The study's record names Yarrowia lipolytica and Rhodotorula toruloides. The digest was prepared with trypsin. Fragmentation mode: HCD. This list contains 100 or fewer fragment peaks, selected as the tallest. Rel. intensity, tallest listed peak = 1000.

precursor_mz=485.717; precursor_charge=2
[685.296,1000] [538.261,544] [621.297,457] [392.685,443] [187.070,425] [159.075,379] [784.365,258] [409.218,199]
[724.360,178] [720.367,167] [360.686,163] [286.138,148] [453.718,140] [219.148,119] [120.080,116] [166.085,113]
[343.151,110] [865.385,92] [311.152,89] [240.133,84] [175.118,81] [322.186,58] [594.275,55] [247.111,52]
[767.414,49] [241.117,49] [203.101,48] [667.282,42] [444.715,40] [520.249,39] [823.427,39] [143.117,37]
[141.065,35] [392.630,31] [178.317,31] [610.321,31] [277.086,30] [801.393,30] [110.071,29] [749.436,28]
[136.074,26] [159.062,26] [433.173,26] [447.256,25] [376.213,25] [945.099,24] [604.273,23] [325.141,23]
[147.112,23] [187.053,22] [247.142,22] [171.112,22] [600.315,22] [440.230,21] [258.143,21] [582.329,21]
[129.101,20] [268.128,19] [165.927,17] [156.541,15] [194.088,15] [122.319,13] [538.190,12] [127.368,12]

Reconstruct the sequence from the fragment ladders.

Precursor record: m/z 485.717 | charge 2+ | neutral mass 969.419 Da.

Beginning at water plus a proton (19.018), read the y ions from the C-terminus:
y1 175.118: +156.100 = R
y2 322.186: +147.068 = F
y3 409.218: +87.032 = S
y4 538.261: +129.043 = E
y5 685.296: +147.035 = M(+15.99)
y6 784.365: +99.069 = V
Whole peptide (MH+) minus the last y ion: 186.06 = a gap consistent with W, or A + D, or E + G

The b-ion series, read from the N-terminus, with a start of 1.007 (one proton):
b ion 187.070: +186.063 = a gap consistent with W, or A + D, or E + G
b ion 286.138: +99.068 = V
b ion 433.173: +147.035 = M(+15.99)

Partial sequence: {186.063}VM[+15.9949]ESFR.

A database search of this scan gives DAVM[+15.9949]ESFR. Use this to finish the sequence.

The gap of 186.063 is DA, calculated 186.064.
The peptide's calculated mass is 969.423 Da.

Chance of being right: 99%
Matched peaks: 120.080 = imm(F) | 143.117 = int. AV-CO | 159.075 = a(2) | 171.112 = int. AV | 175.118 = y(1) | 187.070 = b(2) | 247.111 = int. VM[+15.9949] | 258.143 = a(3) | 268.128 = b(3)-H2O | 277.086 = int. M[+15.9949]E | 286.138 = b(3) | 311.152 = y(5)-CH4SO++ | 322.186 = y(2) | 343.151 = y(5)++ | 360.686 = y(6)-CH4SO++ | 392.685 = y(6)++ | 409.218 = y(3) | 433.173 = b(4) | 453.718 = prec-CH4SO++ | 520.249 = y(4)-H2O | 538.261 = y(4) | 621.297 = y(5)-CH4SO | 667.282 = y(5)-H2O | 685.296 = y(5) | 720.367 = y(6)-CH4SO | 784.365 = y(6)